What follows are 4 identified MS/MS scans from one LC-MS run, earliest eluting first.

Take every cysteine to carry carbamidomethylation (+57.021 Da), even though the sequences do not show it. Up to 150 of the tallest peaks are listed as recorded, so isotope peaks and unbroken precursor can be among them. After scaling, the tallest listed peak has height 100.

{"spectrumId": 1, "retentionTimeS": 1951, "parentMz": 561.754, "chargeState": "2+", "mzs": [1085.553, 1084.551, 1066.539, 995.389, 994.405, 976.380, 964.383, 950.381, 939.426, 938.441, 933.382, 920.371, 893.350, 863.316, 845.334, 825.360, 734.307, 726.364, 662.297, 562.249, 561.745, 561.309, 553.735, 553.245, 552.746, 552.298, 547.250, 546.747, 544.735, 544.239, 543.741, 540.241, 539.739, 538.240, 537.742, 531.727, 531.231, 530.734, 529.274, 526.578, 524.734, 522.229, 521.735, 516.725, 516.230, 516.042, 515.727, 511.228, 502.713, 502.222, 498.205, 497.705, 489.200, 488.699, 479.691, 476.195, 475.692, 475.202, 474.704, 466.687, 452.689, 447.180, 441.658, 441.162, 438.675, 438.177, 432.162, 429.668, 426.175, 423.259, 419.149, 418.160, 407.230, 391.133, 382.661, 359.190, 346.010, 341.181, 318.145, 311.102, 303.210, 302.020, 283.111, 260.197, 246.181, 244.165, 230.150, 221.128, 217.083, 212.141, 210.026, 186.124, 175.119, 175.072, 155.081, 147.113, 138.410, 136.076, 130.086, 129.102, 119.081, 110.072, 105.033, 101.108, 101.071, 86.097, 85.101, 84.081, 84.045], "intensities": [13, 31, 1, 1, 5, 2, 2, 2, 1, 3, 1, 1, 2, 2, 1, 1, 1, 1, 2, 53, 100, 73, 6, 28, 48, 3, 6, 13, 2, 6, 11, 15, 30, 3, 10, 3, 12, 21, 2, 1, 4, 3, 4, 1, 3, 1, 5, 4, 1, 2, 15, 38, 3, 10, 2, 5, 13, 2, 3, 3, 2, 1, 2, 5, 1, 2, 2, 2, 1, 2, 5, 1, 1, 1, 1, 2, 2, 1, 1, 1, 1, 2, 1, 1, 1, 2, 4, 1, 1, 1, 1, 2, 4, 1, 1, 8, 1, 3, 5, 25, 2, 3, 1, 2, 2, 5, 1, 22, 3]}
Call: TKESSEYLK with a calcium ion in place of two protons (+37.947 Da) (unlocalised) 90%
Neutral mass: 1121.493 Da
Assigned peaks:
| m/z | ion |
|---|---|
| 84.045 | imm E-H2O |
| 84.081 | imm K-NH3 |
| 86.097 | imm L/I |
| 101.108 | imm K |
| 129.102 | y1-H2O |
| 130.086 | y1-NH3 |
| 136.076 | imm Y |
| 147.113 | y1 |
| 212.141 | b2-H2O |
| 230.150 | b2 |
| 260.197 | y2 |
| 423.259 | y3 |
| 432.162 | b7^2+ |
| 438.177 | y7-H2O^2+ |
| 438.675 | y7-H2O^2+ iso1 |
| 447.180 | y7^2+ |
| 479.691 | b8-H2O^2+ |
| 488.699 | b8^2+ |
| 489.200 | b8^2+ iso1 |
| 502.222 | y8-H2O^2+ |
| 502.713 | y8-NH3^2+ |
| 511.228 | y8^2+ |
| 552.298 | y4 |
| 552.746 | precursor-H2O^2+ |
| 553.245 | precursor-H2O^2+ iso1 |
| 726.364 | y6 |
| 863.316 | b7 |
| 893.350 | y7 |
| 976.380 | b8 |

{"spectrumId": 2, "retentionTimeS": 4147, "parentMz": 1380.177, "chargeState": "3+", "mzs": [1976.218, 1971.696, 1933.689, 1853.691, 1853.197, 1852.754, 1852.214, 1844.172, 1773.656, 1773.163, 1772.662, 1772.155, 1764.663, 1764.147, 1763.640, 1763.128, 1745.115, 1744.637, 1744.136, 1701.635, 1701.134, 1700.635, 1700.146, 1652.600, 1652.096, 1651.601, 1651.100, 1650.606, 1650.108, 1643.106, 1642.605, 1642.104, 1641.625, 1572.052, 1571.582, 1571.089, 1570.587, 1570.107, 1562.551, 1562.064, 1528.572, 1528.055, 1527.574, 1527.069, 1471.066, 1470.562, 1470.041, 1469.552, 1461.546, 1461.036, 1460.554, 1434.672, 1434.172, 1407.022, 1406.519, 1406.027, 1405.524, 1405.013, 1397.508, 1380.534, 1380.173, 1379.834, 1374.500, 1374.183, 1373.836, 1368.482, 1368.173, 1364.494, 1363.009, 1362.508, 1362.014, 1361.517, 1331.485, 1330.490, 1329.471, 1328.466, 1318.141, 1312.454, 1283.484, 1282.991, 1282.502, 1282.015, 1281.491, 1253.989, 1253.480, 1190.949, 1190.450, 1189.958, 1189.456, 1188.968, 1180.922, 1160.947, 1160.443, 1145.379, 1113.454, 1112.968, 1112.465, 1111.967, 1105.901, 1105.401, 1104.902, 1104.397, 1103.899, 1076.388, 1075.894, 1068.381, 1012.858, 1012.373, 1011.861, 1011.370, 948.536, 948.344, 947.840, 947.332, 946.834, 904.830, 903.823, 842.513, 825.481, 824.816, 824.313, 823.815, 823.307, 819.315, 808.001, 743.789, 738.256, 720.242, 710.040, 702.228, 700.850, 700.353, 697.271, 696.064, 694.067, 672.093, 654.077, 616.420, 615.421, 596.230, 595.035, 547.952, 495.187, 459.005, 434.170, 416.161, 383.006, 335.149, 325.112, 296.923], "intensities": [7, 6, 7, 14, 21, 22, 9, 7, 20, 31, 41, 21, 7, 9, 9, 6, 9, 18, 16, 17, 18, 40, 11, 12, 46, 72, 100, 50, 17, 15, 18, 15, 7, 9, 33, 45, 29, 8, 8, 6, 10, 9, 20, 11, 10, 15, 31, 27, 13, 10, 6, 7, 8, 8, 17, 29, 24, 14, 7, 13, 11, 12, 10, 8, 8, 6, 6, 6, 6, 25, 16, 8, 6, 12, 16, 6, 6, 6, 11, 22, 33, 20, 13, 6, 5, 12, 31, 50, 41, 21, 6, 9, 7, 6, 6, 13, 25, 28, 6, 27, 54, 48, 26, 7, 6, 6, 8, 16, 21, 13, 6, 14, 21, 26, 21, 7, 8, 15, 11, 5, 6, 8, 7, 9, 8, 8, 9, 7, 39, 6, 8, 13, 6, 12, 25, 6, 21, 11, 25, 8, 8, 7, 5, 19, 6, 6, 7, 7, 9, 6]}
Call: VSSCCGSVCSDQ[Deamidated]SCGQGLGQESCCRPSCCQTTCCR with an M+2 precursor 90%
Cleavages seen: 22 of 34
Source protein: Keratin-associated protein 4-3 (KRTAP4-3, Q9BYR4)
Organism: Homo sapiens
Neutral mass: 4137.509 Da (M+2 peak)
Assigned peaks:
| m/z | ion |
|---|---|
| 335.149 | y2 |
| 416.161 | b4-H2O |
| 434.170 | b4 |
| 495.187 | y3 |
| 596.230 | y4 |
| 697.271 | y5 |
| 720.242 | b7-H2O |
| 738.256 | b7 |
| 819.315 | b8-H2O |
| 823.307 | y12^2+ |
| 823.815 | y12^2+ iso1 |
| 824.313 | y12^2+ iso2 |
| 824.816 | y12^2+ iso3 |
| 946.834 | y14^2+ |
| 947.332 | y14^2+ iso1 |
| 947.840 | y14^2+ iso2 |
| 948.344 | y14^2+ iso3 |
| 1011.370 | y15^2+ |
| 1103.899 | y17^2+ |
| 1104.397 | y17^2+ iso1 |
| 1104.902 | y17^2+ iso2 |
| 1105.401 | y17^2+ iso3 |
| 1145.379 | y8 |
| 1160.443 | y18^2+ |
| 1160.947 | y18^2+ iso1 |
| 1188.968 | y19^2+ |
| 1281.491 | y21^2+ |
| 1312.454 | y10-NH3 |
| 1328.466 | b12 |
| 1329.471 | y10 |
| 1361.517 | y22^2+ |
| 1362.014 | y22^2+ iso1 |
| 1362.508 | y22^2+ iso2 |
| 1363.009 | y22^2+ iso3 |
| 1373.836 | precursor-NH3^3+ |
| 1405.013 | y23^2+ |
| 1405.524 | y23^2+ iso1 |
| 1406.027 | y23^2+ iso2 |
| 1406.519 | y23^2+ iso3 |
| 1460.554 | y24-H2O^2+ |
| 1461.036 | y24-NH3^2+ |
| 1461.546 | y24-NH3^2+ iso1 |
| 1469.552 | y24^2+ |
| 1527.069 | y25^2+ |
| 1527.574 | y25^2+ iso1 |
| 1562.064 | y26-NH3^2+ |
| 1570.587 | y26^2+ |
| 1571.089 | y26^2+ iso1 |
| 1571.582 | y26^2+ iso2 |
| 1642.104 | y27-NH3^2+ |
| 1642.605 | y27-NH3^2+ iso1 |
| 1643.106 | y27-NH3^2+ iso2 |
| 1650.606 | y27^2+ |
| 1651.100 | y27^2+ iso1 |
| 1651.601 | y27^2+ iso2 |
| 1652.096 | y27^2+ iso3 |
| 1700.146 | y28^2+ |
| 1700.635 | y28^2+ iso1 |
| 1701.134 | y28^2+ iso2 |
| 1701.635 | y28^2+ iso3 |
| 1763.128 | y30-H2O^2+ |
| 1763.640 | y30-H2O^2+ iso1 |
| 1764.147 | y30-H2O^2+ iso2 |
| 1764.663 | y30-H2O^2+ iso3 |
| 1772.155 | y30^2+ |
| 1772.662 | y30^2+ iso1 |
| 1773.163 | y30^2+ iso2 |
| 1773.656 | y30^2+ iso3 |

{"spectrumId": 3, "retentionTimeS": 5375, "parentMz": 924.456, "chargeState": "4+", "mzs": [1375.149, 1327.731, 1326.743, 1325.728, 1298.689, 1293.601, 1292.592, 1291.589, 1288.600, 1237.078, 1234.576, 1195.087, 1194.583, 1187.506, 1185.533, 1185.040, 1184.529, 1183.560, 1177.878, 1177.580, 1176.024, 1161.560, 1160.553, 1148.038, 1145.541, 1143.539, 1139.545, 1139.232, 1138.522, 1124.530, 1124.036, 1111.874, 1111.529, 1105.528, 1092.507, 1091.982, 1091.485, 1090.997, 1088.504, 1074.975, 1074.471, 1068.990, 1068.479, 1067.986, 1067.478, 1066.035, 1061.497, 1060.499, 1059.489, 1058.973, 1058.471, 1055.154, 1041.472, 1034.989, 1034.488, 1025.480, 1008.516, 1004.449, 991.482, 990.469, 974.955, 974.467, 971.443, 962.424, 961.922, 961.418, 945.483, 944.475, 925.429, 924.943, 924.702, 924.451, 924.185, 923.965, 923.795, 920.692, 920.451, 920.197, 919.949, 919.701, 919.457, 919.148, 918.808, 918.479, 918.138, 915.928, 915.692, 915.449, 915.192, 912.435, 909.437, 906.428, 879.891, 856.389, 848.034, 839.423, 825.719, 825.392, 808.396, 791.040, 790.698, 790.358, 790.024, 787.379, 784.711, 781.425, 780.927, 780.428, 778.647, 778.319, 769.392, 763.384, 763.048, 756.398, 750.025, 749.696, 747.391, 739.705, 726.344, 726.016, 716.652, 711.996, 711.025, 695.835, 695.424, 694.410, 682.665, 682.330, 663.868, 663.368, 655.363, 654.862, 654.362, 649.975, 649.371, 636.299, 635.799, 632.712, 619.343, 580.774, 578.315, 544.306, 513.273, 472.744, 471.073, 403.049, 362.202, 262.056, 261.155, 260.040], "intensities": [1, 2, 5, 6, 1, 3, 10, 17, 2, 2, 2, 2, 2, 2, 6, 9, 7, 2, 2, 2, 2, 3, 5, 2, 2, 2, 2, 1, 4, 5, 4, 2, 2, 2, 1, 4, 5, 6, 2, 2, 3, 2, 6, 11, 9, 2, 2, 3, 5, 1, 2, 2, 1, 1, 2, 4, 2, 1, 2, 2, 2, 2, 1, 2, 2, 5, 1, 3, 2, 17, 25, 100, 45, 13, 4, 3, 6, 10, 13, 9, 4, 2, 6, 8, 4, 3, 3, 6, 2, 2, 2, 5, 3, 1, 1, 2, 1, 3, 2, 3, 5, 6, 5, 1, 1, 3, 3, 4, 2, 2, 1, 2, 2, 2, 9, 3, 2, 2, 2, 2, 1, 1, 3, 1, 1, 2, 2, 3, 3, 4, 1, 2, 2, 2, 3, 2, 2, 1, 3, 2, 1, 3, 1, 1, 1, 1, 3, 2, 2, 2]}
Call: QLRDWKSQLAVPHPETQDSSTQTDTSHSGITNK with an M+2 precursor 90%
Cleavages seen: 13 of 32
Source protein: Sperm-associated antigen 5 (SPAG5, Q96R06)
Organism: Homo sapiens
Neutral mass: 3693.795 Da (M+2 peak)
Assigned peaks:
| m/z | ion |
|---|---|
| 261.155 | y2 |
| 362.202 | y3 |
| 472.744 | y9^2+ |
| 513.273 | b4 |
| 578.315 | b9^2+ |
| 580.774 | y11^2+ |
| 619.343 | y6 |
| 635.799 | y12-H2O^2+ |
| 636.299 | y12-NH3^2+ |
| 654.362 | b11-H2O^2+ |
| 654.862 | b11-H2O^2+ iso1 |
| 655.363 | b11-H2O^2+ iso2 |
| 663.368 | b11^2+ |
| 663.868 | b11^2+ iso1 |
| 682.330 | b5-NH3 |
| 711.996 | y20^3+ |
| 739.705 | b19^3+ |
| 756.398 | y7 |
| 780.428 | b13^2+ |
| 780.927 | b13^2+ iso1 |
| 781.425 | b13^2+ iso2 |
| 790.024 | y22^3+ |
| 790.358 | y22^3+ iso1 |
| 790.698 | y22^3+ iso2 |
| 919.457 | precursor-H2O^4+ |
| 919.701 | precursor-NH3^4+ |
| 919.949 | precursor-NH3^4+ iso1 |
| 920.197 | precursor-NH3^4+ iso2 |
| 920.451 | precursor-NH3^4+ iso3 |
| 944.475 | y9 |
| 945.483 | y9 iso1 |
| 1025.480 | b27^3+ |
| 1058.471 | y20-H2O^2+ |
| 1058.973 | y20-H2O^2+ iso1 |
| 1059.489 | y10 |
| 1060.499 | y10 iso1 |
| 1061.497 | y10 iso2 |
| 1067.478 | y20^2+ |
| 1067.986 | y20^2+ iso1 |
| 1068.479 | y20^2+ iso2 |
| 1068.990 | y20^2+ iso3 |
| 1143.539 | y11-NH3 |
| 1160.553 | y11 |
| 1161.560 | y11 iso1 |
| 1176.024 | y22-NH3^2+ |
| 1184.529 | y22^2+ |
| 1185.040 | y22^2+ iso1 |
| 1185.533 | y22^2+ iso2 |
| 1194.583 | b21-NH3^2+ |
| 1195.087 | b21-NH3^2+ iso1 |
| 1288.600 | y12 |
| 1325.728 | b11 |
| 1326.743 | b11 iso1 |
| 1375.149 | b24^2+ |

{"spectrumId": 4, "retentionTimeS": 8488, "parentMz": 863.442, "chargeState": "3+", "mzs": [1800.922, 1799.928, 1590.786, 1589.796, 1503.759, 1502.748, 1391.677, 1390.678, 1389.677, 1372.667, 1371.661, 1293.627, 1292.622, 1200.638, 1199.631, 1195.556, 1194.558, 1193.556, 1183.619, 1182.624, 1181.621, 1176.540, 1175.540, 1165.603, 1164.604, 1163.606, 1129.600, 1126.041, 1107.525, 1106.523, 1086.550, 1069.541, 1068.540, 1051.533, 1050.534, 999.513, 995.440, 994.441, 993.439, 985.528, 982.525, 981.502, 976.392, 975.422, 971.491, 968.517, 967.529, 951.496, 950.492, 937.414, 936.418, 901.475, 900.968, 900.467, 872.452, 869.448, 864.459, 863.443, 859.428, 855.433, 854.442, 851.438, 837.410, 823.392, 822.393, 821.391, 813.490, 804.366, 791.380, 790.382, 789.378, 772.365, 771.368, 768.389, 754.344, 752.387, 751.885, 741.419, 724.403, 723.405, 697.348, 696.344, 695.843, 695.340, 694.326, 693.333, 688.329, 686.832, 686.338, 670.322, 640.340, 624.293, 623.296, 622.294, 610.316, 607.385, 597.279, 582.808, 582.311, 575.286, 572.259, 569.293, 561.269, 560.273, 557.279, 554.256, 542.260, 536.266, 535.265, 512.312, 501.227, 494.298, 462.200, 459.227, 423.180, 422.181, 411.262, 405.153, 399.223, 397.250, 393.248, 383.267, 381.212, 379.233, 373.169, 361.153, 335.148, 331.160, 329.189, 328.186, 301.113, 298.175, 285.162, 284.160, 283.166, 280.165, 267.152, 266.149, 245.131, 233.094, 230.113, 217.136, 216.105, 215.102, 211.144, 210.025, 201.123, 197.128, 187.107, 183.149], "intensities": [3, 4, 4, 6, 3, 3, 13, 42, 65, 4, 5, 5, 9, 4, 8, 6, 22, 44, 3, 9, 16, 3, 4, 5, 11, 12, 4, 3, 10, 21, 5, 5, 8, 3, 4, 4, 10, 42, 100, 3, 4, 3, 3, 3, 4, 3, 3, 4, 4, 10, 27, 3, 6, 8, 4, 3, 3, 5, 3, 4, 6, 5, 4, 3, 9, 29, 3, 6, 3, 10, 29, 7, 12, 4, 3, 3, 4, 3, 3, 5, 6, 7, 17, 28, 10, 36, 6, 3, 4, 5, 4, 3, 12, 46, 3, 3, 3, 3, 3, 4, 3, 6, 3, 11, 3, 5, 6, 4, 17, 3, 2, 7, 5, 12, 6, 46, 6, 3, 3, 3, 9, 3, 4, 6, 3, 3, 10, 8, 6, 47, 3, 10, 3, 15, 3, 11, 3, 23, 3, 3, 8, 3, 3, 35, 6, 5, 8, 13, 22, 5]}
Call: DVLMTQTPLSLPVSLGDQASISCR 90%; else DIVMTQTPLSLPVSLGDQASISCR 5%
The evidence is split between these peptides.
Cleavages seen: 20 of 23
Neutral mass: 2587.304 Da
Peptide ends: one end was not made by the enzyme
Assigned peaks (top candidate):
| m/z | ion |
|---|---|
| 183.149 | int. PL-CO |
| 187.107 | a2 |
| 197.128 | int. PV |
| 201.123 | int. LS |
| 211.144 | int. PL |
| 215.102 | b2 |
| 216.105 | b2 iso1 |
| 217.136 | int. LM-CO |
| 230.113 | int. TQ |
| 233.094 | int. MT |
| 245.131 | int. LM |
| 266.149 | int. PVS-H2O |
| 267.152 | int. PVS-H2O iso1 |
| 280.165 | int. PLS-H2O |
| 284.160 | int. PVS |
| 285.162 | int. PVS iso1 |
| 298.175 | int. PLS |
| 301.113 | int. GDQ |
| 328.186 | b3 |
| 329.189 | b3 iso1 |
| 331.160 | int. TQT |
| 335.148 | y2 |
| 361.153 | int. MTQ |
| 373.169 | int. SLGD |
| 399.223 | int. TPLS |
| 405.153 | y3-NH3 |
| 411.262 | int. PLSL |
| 422.181 | y3 |
| 423.180 | y3 iso1 |
| 459.227 | b4 |
| 462.200 | int. MTQT |
| 535.265 | y4 |
| 536.266 | y4 iso1 |
| 542.260 | b5-H2O |
| 560.273 | b5 |
| 569.293 | int. PVSLGD |
| 597.279 | y11^2+ |
| 622.294 | y5 |
| 623.296 | y5 iso1 |
| 670.322 | b6-H2O |
| 686.338 | y13-H2O^2+ |
| 688.329 | b6 |
| 693.333 | y6 |
| 695.340 | y13^2+ |
| 695.843 | y13^2+ iso1 |
| 696.344 | y13^2+ iso2 |
| 751.885 | y14^2+ |
| 752.387 | y14^2+ iso1 |
| 771.368 | b7-H2O |
| 772.365 | b7-H2O iso1 |
| 789.378 | b7 |
| 790.382 | b7 iso1 |
| 791.380 | b7 iso2 |
| 804.366 | y7-NH3 |
| 821.391 | y7 |
| 822.393 | y7 iso1 |
| 823.392 | y7 iso2 |
| 863.443 | precursor^3+ |
| 900.467 | y17^2+ |
| 900.968 | y17^2+ iso1 |
| 901.475 | y17^2+ iso2 |
| 936.418 | y8 |
| 937.414 | y8 iso1 |
| 975.422 | y9-H2O |
| 981.502 | b9-H2O |
| 993.439 | y9 |
| 994.441 | y9 iso1 |
| 995.440 | y9 iso2 |
| 999.513 | b9 |
| 1068.540 | b10-H2O |
| 1069.541 | b10-H2O iso1 |
| 1086.550 | b10 |
| 1106.523 | y10 |
| 1107.525 | y10 iso1 |
| 1175.540 | y11-H2O |
| 1176.540 | y11-H2O iso1 |
| 1181.621 | b11-H2O |
| 1182.624 | b11-H2O iso1 |
| 1183.619 | b11-H2O iso2 |
| 1193.556 | y11 |
| 1194.558 | y11 iso1 |
| 1195.556 | y11 iso2 |
| 1199.631 | b11 |
| 1200.638 | b11 iso1 |
| 1292.622 | y12 |
| 1293.627 | y12 iso1 |
| 1371.661 | y13-H2O |
| 1372.667 | y13-H2O iso1 |
| 1389.677 | y13 |
| 1390.678 | y13 iso1 |
| 1391.677 | y13 iso2 |
| 1502.748 | y14 |
| 1503.759 | y14 iso1 |
| 1589.796 | y15 |
| 1590.786 | y15 iso1 |
| 1799.928 | y17 |
| 1800.922 | y17 iso1 |

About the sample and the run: Species listed for the study: Homo sapiens and Mus musculus. For digestion, trypsin was used. MS used: Q Exactive.